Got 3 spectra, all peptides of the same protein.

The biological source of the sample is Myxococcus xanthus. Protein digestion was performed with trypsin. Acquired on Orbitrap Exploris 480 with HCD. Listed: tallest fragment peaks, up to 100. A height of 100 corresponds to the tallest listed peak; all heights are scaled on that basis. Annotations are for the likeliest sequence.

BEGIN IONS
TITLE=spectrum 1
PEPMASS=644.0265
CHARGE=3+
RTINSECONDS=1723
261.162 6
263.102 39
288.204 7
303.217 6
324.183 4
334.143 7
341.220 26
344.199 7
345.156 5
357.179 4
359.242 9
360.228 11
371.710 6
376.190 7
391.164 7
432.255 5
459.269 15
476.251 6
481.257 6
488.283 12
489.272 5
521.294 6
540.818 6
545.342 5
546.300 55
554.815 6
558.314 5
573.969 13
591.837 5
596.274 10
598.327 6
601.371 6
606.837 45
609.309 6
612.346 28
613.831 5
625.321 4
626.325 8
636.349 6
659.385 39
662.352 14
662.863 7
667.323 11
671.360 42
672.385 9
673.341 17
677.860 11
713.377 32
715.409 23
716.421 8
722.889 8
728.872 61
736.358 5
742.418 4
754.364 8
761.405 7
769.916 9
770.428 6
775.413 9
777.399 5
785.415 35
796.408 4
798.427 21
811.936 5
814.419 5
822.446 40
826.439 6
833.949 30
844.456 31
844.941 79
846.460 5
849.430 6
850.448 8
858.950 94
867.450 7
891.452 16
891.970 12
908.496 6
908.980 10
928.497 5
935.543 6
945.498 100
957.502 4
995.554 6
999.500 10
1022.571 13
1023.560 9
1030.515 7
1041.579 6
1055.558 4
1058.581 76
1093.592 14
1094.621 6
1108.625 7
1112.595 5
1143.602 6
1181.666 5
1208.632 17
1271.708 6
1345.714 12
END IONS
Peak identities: {"344.20": "int(PFV)", "459.27": "y4", "481.26": "int(PFVH)", "489.27": "b9-H2O²⁺", "546.30": "y5", "554.82": "b10²⁺", "636.35": "b11²⁺", "659.39": "y6", "667.32": "int(PFVHDA)", "673.34": "y12²⁺", "722.89": "y13²⁺", "796.41": "y14²⁺", "822.45": "y7", "844.94": "y15²⁺", "908.50": "b8", "908.98": "y16²⁺", "935.54": "y8", "1022.57": "y9", "1093.59": "y10", "1108.63": "b10", "1208.63": "y11"}
Putative IDs:
* LKPFVHDASLYLSGQVR (0.90)
Likely co-fragmented peptide: NLLTENIEALR/2 at m/z 643.36, with y2 288.20, b3 341.22, y3 359.24, y4 488.28, y5 601.37, y6 715.41, y7 844.46, y8 945.50, y9 1058.58

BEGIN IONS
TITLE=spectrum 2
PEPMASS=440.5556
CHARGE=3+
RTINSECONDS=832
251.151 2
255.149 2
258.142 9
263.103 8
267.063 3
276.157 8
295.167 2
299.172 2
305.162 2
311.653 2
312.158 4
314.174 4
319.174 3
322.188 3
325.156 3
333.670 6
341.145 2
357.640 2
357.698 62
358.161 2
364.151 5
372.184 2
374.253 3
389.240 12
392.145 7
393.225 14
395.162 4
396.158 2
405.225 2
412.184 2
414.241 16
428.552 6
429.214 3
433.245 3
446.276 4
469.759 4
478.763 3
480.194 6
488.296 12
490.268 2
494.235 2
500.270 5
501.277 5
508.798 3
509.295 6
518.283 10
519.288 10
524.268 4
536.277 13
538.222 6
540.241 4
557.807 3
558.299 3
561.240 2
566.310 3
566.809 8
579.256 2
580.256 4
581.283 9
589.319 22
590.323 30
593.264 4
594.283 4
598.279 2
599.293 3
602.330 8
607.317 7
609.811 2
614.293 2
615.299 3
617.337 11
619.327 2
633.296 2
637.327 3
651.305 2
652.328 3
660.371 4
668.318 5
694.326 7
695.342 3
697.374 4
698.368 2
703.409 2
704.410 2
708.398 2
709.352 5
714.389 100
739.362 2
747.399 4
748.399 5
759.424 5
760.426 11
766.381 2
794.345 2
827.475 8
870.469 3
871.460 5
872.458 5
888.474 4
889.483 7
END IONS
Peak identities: {"341.15": "int(PEN)", "357.70": "y6²⁺", "358.16": "int(DEL)", "364.15": "b3", "374.25": "y3", "392.15": "int(FDE)", "412.18": "int(PENA)", "414.24": "y7²⁺", "469.76": "y8-H2O²⁺", "478.76": "y8²⁺", "488.30": "y4", "536.28": "y9²⁺", "609.81": "y10²⁺", "617.34": "y5", "714.39": "y6", "827.48": "y7"}
Putative IDs:
* TFDELPENAKR (0.99)
Likely co-fragmented peptide: AEHGPSASGMAFR/3 at m/z 439.87, with y2 322.19, y3 393.23, y4 524.27, b6 579.26, y5 581.28, y6 668.32, y7 739.36, b9 794.35

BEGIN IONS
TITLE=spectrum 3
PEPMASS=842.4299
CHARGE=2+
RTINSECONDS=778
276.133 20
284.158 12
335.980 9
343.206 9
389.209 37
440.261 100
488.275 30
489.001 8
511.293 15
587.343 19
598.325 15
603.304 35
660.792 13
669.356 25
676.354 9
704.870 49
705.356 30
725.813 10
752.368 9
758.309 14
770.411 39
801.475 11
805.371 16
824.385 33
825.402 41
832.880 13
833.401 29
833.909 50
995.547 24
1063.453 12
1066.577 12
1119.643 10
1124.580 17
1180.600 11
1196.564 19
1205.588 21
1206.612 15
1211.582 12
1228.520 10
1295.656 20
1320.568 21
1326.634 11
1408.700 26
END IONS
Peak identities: {"276.13": "b2", "389.21": "y4", "488.28": "y5", "587.34": "y6", "676.35": "y14²⁺", "704.87": "y15²⁺", "705.36": "b15²⁺", "801.48": "y8", "833.91": "precursor-NH3²⁺", "995.55": "y10", "1066.58": "y11", "1196.56": "b12", "1295.66": "b13", "1408.70": "y15"}
Putative IDs:
* FQGGNNAGHTLVVGGQK (0.99)

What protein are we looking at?
Adenylosuccinate synthetase (purA, Q1D936).

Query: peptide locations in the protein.
FQGGNNAGHTLVVGGQK (33-49), LKPFVHDASLYLSGQVR (203-219), TFDELPENAKR (392-402).

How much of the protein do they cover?
Residue count: 45 covered of 436 total (10%).